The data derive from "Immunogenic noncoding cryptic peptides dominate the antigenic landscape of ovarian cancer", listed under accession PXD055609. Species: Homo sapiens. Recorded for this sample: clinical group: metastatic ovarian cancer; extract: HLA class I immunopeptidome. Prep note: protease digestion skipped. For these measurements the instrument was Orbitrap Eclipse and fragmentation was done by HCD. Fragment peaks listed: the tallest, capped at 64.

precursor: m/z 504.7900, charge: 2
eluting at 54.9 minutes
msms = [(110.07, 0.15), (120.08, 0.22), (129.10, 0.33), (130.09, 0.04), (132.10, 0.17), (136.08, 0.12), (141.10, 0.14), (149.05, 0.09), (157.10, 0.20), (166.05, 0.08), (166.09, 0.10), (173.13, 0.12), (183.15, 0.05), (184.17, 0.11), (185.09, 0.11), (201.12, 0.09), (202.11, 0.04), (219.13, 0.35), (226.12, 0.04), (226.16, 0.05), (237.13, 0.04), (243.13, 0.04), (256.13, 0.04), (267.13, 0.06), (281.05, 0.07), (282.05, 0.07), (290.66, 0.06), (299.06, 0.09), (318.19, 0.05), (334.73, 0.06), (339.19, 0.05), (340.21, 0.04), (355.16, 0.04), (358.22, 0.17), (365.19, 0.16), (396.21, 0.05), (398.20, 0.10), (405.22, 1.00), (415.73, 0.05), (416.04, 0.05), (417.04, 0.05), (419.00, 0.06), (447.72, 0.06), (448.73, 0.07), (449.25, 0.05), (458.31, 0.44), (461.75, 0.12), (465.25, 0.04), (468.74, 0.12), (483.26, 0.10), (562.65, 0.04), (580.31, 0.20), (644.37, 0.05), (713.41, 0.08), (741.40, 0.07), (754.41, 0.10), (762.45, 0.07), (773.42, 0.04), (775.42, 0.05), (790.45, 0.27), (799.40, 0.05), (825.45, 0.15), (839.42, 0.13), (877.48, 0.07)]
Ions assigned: 132.10 (y1 +L); 219.13 (y2 +S); 226.16 (b2 +KP); 483.26 (b4 +QE); 580.31 (b5 +P); 290.66 (b5^2+); 339.19 (b6^2+ +P); 790.45 (b7 +I); 877.48 (b8 +S); 201.12 (y2-18); 465.25 (b4-18); 773.42 (b7-17); 762.45 (a7); 355.16 (int(PQE))
Rank 1: KPQEPPISL
Posterior probability: 0.99
Modifications: none
Formula: C46H77N11O14
Calculated monoisotopic mass: 1007.5651 Da
Precursor error: +0.3 ppm
Bond coverage: 6 of 8
Protein: Mediator of RNA polymerase II transcription subunit 13-like (MED13L, Q71F56)
Residues: 1217-1225
Protein's organism: Homo sapiens
Neutral mass: 1007.565 Da
Probable co-eluting peptide: SPAGSIVHEL, 2+, precursor 505.27. Ions: 185.09 (b2); 256.13 (b3); 398.20 (y3); 754.41 (y7); 825.45 (y8)